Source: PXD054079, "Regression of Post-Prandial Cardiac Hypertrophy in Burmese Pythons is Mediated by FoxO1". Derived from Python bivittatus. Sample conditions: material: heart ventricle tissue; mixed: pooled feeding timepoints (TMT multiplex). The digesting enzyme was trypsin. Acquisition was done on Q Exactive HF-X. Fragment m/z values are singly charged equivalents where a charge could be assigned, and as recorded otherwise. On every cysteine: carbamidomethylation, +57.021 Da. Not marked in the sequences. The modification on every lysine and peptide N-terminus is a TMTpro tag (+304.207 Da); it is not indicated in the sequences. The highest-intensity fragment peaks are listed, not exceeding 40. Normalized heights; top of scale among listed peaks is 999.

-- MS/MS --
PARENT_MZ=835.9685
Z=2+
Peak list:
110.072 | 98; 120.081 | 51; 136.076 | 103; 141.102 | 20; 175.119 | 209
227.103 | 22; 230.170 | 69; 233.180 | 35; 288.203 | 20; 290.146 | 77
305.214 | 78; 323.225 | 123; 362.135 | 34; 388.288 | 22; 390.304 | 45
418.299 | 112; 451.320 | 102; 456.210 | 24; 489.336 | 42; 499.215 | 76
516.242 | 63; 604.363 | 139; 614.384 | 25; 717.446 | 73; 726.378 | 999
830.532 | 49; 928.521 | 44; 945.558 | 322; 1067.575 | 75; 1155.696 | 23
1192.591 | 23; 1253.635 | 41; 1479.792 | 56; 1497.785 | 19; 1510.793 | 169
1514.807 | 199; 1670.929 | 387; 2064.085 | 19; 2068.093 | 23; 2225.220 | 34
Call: LADLIDPLPEDR
Est. probability: 99%
Mods: only the fixed ones
Chemical formula: C68[13C]7H124N16[15N]2O24
Calculated mass: 1669.9211 Da
Explained intensity: 68%
Cleavages seen: 9 of 11
Protein: Ras-interacting protein 1 (RASIP1, A0A9F5IQJ7)
Position in protein: 100-111
Taxon: Python bivittatus
Order taken from the database: P7-L8, P9-E10
Ions assigned: 175.119 -> y(1); 290.146 -> y(2); 516.242 -> y(4); 726.378 -> y(6); 1067.575 -> y(9); 1253.635 -> y(11); 418.299 -> b(1); 489.336 -> b(2); 604.363 -> b(3); 717.446 -> b(4); 830.532 -> b(5); 945.558 -> b(6); 1155.696 -> b(8); 499.215 -> y(4)-NH3; 390.304 -> a(1); 1670.929 -> p; 227.103 -> internal-PE; 305.214 -> tag ion